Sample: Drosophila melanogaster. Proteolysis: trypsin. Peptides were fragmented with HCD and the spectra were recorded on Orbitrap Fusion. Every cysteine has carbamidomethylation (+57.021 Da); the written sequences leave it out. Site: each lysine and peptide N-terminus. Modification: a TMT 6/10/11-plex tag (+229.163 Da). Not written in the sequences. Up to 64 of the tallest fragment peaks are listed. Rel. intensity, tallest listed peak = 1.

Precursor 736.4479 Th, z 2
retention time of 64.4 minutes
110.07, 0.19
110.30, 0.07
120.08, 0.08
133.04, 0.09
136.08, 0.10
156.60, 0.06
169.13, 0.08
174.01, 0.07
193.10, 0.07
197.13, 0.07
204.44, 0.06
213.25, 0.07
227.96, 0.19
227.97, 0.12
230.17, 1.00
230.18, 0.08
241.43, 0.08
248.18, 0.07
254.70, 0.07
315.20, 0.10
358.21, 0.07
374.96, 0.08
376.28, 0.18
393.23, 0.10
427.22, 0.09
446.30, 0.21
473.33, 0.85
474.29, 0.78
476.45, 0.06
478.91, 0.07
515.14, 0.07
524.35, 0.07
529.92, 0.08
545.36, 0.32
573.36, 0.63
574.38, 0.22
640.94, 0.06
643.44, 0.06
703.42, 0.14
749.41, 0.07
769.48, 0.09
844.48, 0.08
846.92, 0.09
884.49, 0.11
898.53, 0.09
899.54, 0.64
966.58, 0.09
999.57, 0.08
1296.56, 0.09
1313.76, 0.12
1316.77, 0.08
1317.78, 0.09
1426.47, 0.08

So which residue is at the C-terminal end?
Residue: lysine (K).

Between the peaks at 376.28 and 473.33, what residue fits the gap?
A difference of 97.05 is observed; it matches proline (P), residue mass 97.05.

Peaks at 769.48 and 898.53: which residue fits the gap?
The separation is 129.05, consistent with glutamate (E) at residue mass 129.04.

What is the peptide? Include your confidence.
PFVPVETPK
Certainty: very high

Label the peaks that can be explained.
y1 = 376.28 | y2 = 473.33 | y3 = 574.38 | y4 = 703.42 | y6 = 899.54 | b2 = 474.29 | b3 = 573.36 | b5 = 769.48 | b6 = 898.53 | b7 = 999.57 | y5-NH3++ = 393.23 | a2 = 446.30 | a3 = 545.36 | int(VP-CO) = 169.13 | int(VP) = 197.13 | int(PVET) = 427.22 | F immonium = 120.08 | whole tag = 230.17

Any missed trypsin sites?
There are none.

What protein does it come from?
Muscle LIM protein 1 (Mlp60A, P53777), residues 2 to 10.

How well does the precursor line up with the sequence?
theoretical_mz=736.4499; error=-2.7 ppm.